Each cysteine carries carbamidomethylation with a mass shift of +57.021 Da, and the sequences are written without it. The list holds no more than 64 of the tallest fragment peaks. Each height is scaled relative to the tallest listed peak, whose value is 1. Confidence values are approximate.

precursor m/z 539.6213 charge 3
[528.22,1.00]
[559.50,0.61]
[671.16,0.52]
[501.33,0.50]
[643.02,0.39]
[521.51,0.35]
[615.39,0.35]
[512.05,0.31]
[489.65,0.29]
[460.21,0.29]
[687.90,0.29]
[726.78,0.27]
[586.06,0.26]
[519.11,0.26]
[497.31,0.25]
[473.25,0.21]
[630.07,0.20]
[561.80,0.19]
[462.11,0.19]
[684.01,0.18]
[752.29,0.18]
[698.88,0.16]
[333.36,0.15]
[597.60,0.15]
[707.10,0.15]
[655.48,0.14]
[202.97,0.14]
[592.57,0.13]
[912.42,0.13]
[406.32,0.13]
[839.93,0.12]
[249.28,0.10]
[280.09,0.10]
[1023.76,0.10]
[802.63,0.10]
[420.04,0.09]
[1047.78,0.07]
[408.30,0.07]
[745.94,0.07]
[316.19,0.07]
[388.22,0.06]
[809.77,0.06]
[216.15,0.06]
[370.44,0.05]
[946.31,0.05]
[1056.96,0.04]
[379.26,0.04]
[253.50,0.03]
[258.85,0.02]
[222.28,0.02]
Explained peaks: 559.50 -> y5+, 501.33 -> y14+++, 643.02 -> b12++, 615.39 -> y11++, 473.25 -> y8++, 462.11 -> b13+++ or y4+, 333.36 -> y3+, 655.48 -> b7-H2O+, 802.63 -> b8+, 408.30 -> y7++, 388.22 -> b4+, 216.15 -> y2-H2O+, 370.44 -> b4-H2O+
Peptide call: DSGKPSTEKKPEVSK
Certainty: 99%
Elemental formula: C68H117N19O26; Precursor error: +0.2 ppm; Intensity explained: 30%; Cleavages seen: 6 of 14; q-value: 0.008; Protein match: Nipped-B-like protein (NIPBL, Q6KC79); Residues: 767-781

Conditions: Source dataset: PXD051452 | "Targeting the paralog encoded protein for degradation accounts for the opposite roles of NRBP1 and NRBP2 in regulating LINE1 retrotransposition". The sample was sourced from Homo sapiens. CHAPS lysis, anti-NRBP1/2 or IgG immunoprecipitation on Protein G Dynabeads, 4–12% Bis-Tris gel, in-gel trypsin digestion; nanoLC C18 on LTQ Orbitrap XL (TOP5) or Orbitrap Elite (TOP25), data-dependent acquisition. Sample details: strain: MCF-7; material: cells; extract: immunoprecipitate, in-gel trypsin digest. The digest was prepared with trypsin. Fragment masses are of low resolution, good to about 0.5 m/z.